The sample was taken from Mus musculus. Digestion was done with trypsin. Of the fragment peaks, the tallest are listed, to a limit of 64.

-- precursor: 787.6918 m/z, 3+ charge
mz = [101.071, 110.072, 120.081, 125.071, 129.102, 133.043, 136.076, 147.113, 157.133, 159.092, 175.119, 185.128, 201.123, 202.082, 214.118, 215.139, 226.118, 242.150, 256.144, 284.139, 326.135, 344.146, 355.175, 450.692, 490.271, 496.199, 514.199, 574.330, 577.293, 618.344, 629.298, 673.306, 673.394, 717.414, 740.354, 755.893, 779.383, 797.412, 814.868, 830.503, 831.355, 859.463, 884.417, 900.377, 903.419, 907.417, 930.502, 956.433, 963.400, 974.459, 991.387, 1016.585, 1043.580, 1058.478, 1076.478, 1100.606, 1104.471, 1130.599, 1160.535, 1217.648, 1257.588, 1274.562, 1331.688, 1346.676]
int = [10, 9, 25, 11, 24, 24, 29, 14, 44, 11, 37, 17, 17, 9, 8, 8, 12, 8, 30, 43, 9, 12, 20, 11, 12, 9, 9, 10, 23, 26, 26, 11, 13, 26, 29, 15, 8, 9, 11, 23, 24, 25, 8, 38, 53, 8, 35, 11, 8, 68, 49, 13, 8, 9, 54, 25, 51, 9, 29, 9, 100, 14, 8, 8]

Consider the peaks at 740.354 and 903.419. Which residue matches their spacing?
The observed gap, 163.065, agrees with the residue mass of tyrosine (Y), 163.063.

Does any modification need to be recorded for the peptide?
Yes. Reportable: carbamidomethylation on C10.

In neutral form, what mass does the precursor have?
The neutral mass is 2360.054 Da, from (m/z − 1.00728) × 3.

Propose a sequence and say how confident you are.
SGAGREDSAC[Carbamidomethyl]IPWAYYSTVDR (0.99)

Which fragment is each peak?
y1	175.119
y5	577.293
y6	740.354
y7	903.419
y8	974.459
y9	1160.535
y10	1257.588
y10++	629.298
b9	831.355
b10	991.387
b10++	496.199
b11	1104.471
a10	963.400
a11	1076.478
internal-TV	201.123
internal-PW-CO	256.144
internal-PW	284.139
internal-PWA	355.175
immonium C(cam)	133.043
immonium Y	136.076
immonium W	159.092
Further peaks fit a co-eluting peptide: GSVNSNWIVGATLEK (2+), giving y1 147.113, y6 618.344, y7 717.414, y11 1217.648, y12 1331.688